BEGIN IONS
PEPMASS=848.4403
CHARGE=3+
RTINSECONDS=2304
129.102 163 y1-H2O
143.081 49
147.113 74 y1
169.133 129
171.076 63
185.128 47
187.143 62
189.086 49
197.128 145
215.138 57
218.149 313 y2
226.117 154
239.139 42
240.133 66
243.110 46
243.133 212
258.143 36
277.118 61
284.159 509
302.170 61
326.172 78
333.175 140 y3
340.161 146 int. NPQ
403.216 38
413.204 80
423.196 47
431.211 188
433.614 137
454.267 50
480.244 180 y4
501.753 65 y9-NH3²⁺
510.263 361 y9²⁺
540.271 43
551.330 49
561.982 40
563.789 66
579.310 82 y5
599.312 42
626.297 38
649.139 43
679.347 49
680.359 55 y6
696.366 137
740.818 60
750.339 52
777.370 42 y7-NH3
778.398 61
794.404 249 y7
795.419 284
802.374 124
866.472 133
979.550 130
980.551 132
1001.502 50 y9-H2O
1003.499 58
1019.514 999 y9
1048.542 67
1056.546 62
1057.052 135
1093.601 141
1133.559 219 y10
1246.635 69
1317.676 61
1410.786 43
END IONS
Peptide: (+42.01)-RLIGDAAKNQVAMNPQNTVFDAK
Estimated confidence: fairly confident
Chemical formula: C109H179N33O35S | Explained intensity: 41% | Source protein: Heat shock 70 kDa protein 1-like (HSPA1L, P34931) | Protein's organism: Homo sapiens

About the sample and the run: In terms of species, the sample is from Homo sapiens. Ion dissociation was performed by HCD.